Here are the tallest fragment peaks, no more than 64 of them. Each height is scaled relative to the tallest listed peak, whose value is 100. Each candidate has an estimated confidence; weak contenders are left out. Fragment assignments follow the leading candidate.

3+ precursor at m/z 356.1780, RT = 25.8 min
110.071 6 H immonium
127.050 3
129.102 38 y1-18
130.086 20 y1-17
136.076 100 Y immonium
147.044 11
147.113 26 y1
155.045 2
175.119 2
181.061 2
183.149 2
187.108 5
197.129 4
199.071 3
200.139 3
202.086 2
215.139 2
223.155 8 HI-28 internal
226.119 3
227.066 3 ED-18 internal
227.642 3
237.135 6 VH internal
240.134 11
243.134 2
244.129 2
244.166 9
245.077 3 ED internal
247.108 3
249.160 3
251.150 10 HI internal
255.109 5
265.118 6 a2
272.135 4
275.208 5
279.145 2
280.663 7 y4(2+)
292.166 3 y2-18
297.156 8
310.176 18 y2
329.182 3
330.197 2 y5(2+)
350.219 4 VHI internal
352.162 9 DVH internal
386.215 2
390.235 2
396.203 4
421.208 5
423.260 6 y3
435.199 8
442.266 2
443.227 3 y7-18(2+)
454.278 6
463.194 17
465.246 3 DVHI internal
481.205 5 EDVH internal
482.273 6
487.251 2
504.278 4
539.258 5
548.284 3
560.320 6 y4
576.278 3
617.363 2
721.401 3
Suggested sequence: YEDVHIYK (confidence 0.99)
Modified residues: none | Mass error: -0.9 ppm | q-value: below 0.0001 | Organism: Sulfurospirillum multivorans | Residues the ladder does not order: Y1-D3

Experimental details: Species in the dataset: Sulfurospirillum multivorans and Sulfurospirillum cavolei NBRC 109482. Digested with trypsin. Spectra were acquired by HCD fragmentation; the instrument was Orbitrap Fusion.